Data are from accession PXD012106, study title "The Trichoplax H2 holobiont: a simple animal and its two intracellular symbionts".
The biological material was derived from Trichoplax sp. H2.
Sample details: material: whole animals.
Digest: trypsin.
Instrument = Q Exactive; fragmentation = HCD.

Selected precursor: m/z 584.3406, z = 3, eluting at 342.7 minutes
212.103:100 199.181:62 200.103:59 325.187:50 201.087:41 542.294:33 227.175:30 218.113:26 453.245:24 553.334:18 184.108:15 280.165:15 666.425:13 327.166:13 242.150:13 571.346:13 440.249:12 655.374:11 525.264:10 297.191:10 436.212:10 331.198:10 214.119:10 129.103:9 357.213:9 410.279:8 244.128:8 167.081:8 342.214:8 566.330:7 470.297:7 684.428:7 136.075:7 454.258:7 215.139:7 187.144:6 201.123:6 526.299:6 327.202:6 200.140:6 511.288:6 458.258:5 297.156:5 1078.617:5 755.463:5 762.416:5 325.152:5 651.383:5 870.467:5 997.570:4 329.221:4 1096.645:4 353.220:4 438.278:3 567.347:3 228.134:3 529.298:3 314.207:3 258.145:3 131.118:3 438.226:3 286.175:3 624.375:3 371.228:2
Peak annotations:
199.18 a2+
200.10 y2-H2O+
201.09 y2-NH3+
214.12 internal GGV
218.11 y2+
227.18 b2+
244.13 internal SGV
258.15 internal LSG
286.18 internal TIA
314.21 b3+
325.19 internal LPN
327.20 internal GGVL
331.20 y3+
353.22 b4-H2O+
357.21 internal LSGV
371.23 b4+
453.25 internal PNIQ
470.30 b5+
525.26 y5-NH3+
542.29 y5+
553.33 b6-H2O+
571.35 b6+
655.37 y6+
684.43 b7+
755.46 b8+
997.57 b11+
1078.62 b12-H2O+
1096.65 b12+
Interpretation: LLSGVTIAQGGVLPNIQA
Match confidence: firm
PTMs: none; Calculated monoisotopic mass: 1749.9989 Da; Explained intensity: 57%; Bonds covered: 12 of 17; From protein: Histone H2A (TRIADDRAFT_64252, B3S7K4); Location: 96-113; Specificity: one end was not made by the enzyme